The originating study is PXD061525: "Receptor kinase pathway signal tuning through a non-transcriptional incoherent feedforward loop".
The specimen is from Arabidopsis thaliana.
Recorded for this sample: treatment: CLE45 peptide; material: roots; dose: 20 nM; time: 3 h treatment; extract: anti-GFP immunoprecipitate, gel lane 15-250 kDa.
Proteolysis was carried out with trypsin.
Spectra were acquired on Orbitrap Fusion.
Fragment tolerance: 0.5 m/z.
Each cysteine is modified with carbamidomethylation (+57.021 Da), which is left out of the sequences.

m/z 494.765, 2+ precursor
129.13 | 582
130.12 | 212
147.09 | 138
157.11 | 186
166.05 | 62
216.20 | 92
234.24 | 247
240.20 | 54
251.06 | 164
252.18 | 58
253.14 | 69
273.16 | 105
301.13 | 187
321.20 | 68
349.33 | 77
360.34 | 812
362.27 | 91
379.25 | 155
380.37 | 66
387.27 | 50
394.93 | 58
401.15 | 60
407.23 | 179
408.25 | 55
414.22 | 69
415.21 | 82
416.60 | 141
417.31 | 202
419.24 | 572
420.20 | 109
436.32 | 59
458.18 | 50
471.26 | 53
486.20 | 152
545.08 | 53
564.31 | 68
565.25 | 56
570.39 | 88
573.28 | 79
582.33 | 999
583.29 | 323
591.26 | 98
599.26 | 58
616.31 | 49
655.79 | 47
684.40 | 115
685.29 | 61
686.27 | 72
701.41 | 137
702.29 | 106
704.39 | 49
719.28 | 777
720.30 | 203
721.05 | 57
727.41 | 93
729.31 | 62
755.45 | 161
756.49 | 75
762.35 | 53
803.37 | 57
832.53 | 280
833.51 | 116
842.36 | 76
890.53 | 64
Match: GVIHYGGASK 99%
Modifications: none
Elemental formula: C44H69N13O13
Intensity explained: 70%
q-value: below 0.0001
Order not fixed by the main ion series: G1-V2
Peak labels: 129.13 is a2, 147.09 is y1, 157.11 is b2, 216.20 is y2-H2O, 234.24 is y2, 360.34 is y7(2+), 362.27 is y4, 379.25 is a4, 401.15 is y5-H2O, 407.23 is b4, 408.25 is b4 M+1, 419.24 is y5, 420.20 is y5 M+1, 564.31 is y6-H2O, 570.39 is b5, 582.33 is y6, 583.29 is y6 M+1, 684.40 is b7, 685.29 is b7 M+1, 701.41 is y7-H2O, 719.28 is y7, 720.30 is y7 M+1, 727.41 is a8, 755.45 is b8, 756.49 is b8 M+1, 832.53 is y8, 833.51 is y8 M+1, 842.36 is b9